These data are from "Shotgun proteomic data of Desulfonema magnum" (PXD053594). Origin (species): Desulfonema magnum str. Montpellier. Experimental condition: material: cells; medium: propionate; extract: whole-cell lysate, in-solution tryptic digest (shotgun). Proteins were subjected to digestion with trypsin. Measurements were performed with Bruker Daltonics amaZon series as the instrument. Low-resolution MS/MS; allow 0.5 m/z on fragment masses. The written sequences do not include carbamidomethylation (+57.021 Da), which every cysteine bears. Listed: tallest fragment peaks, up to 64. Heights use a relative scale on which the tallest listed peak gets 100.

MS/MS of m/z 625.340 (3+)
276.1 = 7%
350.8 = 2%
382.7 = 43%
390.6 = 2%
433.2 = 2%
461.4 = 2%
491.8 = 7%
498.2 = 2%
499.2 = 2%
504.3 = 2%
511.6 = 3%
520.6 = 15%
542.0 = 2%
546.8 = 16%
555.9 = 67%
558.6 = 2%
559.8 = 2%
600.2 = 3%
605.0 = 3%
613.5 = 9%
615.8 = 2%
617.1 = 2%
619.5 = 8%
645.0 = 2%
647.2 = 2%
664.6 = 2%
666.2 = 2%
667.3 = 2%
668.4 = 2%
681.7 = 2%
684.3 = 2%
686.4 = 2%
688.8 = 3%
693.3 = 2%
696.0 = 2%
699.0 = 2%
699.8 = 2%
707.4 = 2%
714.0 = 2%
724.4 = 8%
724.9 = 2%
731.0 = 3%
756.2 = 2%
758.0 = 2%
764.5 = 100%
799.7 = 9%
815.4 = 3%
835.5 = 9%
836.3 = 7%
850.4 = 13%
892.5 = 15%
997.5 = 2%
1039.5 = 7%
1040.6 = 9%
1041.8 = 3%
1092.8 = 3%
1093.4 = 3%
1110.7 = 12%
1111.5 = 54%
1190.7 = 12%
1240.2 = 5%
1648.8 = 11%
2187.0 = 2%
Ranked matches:
* IISIANAVAEGAPYDLTR (99%)
Theoretical neutral mass: 1872.9945 Da; Explained intensity: 67%; Bonds covered: 9 of 17; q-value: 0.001
What each peak is: 764.5: y6, 555.9: b12(2+), 382.7: y6(2+), 546.8: y10(2+) or b12-H2O(2+), 520.6: b11(2+), 892.5: y8, 850.4: b17(2+), 1190.7: b13-NH3, 1110.7: b12, 799.7: b16(2+), 835.5: y7, 619.5: precursor-H2O(3+), 724.4: y14(2+), 276.1: y2, 1039.5: b11, 491.8: b10(2+), 815.4: y16-H2O(2+), 688.8: y13(2+), 667.3: y5, 504.3: y4